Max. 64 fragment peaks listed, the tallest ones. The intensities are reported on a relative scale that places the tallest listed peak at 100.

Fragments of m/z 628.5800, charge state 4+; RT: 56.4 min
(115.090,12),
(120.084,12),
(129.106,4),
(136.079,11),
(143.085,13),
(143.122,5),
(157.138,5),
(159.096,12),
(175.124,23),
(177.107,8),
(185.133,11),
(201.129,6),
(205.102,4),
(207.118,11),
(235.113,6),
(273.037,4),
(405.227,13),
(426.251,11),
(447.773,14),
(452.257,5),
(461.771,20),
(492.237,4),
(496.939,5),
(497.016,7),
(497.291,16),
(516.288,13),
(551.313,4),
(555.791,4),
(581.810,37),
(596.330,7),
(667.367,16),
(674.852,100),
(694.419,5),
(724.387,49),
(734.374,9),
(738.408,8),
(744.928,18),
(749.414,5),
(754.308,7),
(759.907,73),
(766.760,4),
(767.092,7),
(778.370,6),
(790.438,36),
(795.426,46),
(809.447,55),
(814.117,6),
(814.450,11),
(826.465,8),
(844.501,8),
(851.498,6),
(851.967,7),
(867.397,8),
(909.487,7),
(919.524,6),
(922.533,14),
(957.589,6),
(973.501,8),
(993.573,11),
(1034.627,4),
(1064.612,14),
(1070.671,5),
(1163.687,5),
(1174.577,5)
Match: AAAGRGPLDLAAVWMQGRVVMADR (uncertain, 60%)
Measured neutral mass: 2510.291 Da
Peak labels: nothing assigned

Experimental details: The material is from Homo sapiens. Protein cleavage by trypsin. Dissociation method: HCD.